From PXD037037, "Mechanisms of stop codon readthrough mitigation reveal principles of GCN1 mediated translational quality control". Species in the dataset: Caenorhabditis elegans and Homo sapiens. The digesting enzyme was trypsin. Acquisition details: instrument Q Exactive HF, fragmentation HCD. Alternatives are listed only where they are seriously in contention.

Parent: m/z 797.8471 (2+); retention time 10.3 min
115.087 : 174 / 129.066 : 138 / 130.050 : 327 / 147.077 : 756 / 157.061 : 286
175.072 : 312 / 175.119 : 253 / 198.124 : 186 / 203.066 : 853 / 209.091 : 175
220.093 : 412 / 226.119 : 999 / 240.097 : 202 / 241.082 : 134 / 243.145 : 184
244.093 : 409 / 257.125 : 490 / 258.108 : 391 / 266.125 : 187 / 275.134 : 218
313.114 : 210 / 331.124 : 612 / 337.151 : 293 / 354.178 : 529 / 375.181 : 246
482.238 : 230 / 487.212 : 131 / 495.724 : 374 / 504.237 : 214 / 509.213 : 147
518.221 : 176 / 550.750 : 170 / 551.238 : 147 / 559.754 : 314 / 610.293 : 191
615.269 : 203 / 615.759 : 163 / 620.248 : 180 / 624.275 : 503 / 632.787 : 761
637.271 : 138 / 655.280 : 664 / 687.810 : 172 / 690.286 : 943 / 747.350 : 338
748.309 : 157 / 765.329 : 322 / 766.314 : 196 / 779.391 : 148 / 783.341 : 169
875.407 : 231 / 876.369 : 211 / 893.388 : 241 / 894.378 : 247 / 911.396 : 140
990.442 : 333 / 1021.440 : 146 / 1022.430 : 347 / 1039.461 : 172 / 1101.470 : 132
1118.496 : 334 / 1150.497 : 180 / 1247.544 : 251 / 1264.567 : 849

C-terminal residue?
Glutamine, written Q.

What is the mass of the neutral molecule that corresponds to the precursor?
Applying (m/z − 1.00728) × 2 yields 1593.680 Da.

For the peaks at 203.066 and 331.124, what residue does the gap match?
They sit 128.058 apart, and that matches glutamine (Q) (residue mass 128.059).

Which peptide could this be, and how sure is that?
SDQPQQQQHQDQQ
Confidence in the match: 0.99

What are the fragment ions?
129.066: y1-H2O
130.050: y1-NH3
147.077: y1
175.072: a2
198.124: int QP-CO
203.066: b2
226.119: int QP
244.093: int DQ
257.125: y2-H2O
258.108: y2-NH3
266.125: int QH
275.134: y2
313.114: b3-H2O
331.124: b3
354.178: int QPQ
482.238: int QPQQ
509.213: int QHQD
518.221: y4
610.293: int PQQQQ
624.275: y10-NH3 2+
632.787: y10 2+
637.271: y5-H2O
655.280: y5
687.810: y11-H2O 2+
747.350: int PQQQQH
765.329: y6-H2O
766.314: y6-NH3
783.341: y6
893.388: y7-H2O
894.378: y7-NH3
911.396: y7
1021.440: y8-H2O
1022.430: y8-NH3
1039.461: y8
1150.497: y9-NH3
1247.544: y10-NH3
1264.567: y10

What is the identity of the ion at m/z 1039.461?
At m/z 1039.461 the ion is y8, which denotes the last 8 residues (QQQHQDQQ), charge 1+.

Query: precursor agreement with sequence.
Theory gives m/z 797.8457; the error is then +1.8 ppm.

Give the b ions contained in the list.
b2 and b3.

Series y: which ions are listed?
y1, y2, y4, y5, y6, y7, y8 and y10.